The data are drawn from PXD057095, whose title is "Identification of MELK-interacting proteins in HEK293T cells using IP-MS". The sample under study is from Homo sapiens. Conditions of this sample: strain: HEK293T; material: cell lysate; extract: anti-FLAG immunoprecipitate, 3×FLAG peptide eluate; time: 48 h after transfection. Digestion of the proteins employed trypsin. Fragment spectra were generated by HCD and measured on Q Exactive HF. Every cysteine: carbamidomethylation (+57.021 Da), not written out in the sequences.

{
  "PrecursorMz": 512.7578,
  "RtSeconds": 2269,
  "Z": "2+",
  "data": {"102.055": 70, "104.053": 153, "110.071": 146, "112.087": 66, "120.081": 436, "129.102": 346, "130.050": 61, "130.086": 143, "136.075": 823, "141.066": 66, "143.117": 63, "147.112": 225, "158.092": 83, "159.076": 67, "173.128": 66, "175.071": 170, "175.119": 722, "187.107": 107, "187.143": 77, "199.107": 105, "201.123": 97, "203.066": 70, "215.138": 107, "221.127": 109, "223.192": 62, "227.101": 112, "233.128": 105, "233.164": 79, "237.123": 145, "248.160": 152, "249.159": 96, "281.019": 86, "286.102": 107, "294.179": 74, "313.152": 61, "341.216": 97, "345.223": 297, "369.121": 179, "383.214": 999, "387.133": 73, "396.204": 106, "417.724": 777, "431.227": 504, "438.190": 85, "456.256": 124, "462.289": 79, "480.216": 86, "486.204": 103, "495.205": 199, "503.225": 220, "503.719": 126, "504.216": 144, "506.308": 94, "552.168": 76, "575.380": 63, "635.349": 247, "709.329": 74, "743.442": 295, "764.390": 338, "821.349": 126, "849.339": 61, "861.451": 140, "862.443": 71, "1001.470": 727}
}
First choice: YPEEFALR (firm)
Elemental formula: C48H69N11O14
Calculated mass: 1023.5025 Da
Mass error: -1.5 ppm
Residues whose order the peaks leave open: F5-L7
Fragment matches: 175.12 y1, 506.31 y4, 635.35 y5, 764.39 y6, 861.45 y7, 431.23 y7 2+, 158.09 y1-NH3, 233.13 a2, 102.06 imm E, 112.09 imm R-NH3, 120.08 imm F, 136.08 imm Y